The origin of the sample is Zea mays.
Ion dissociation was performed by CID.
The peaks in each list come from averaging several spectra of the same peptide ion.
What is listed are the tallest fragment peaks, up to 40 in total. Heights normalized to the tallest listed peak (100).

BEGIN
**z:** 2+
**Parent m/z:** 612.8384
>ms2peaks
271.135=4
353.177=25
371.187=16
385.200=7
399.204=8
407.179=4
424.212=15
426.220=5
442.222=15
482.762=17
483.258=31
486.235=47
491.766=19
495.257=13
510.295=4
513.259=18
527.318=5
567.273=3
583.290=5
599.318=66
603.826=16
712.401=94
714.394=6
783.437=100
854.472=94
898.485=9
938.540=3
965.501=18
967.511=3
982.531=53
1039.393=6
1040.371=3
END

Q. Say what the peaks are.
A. 399.204 (y_3+); 486.235 (y_4+); 599.318 (y_5+); 712.401 (y_6+); 783.437 (y_7+); 854.472 (y_8+); 982.531 (y_9+); 491.766 (y_9++); 371.187 (b_3+); 442.222 (b_4+); 513.259 (b_5+); 965.501 (y_9-NH3+); 482.762 (y_9-H2O++); 483.258 (y_9-NH3++); 353.177 (b_3-H2O+); 424.212 (b_4-H2O+); 603.826 (precursor-H2O++); 271.135 (internal-QAA)

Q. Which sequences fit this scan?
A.
1) EIQAALLSSHR (prob. 99%)

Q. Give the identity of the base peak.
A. Assignment for m/z 783.437: y_7+, i.e. the last 7 residues (ALLSSHR), charge 1+.

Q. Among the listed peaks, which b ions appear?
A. b3, b4 and b5.

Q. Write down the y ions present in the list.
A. y3, y4, y5, y6, y7, y8 and y9.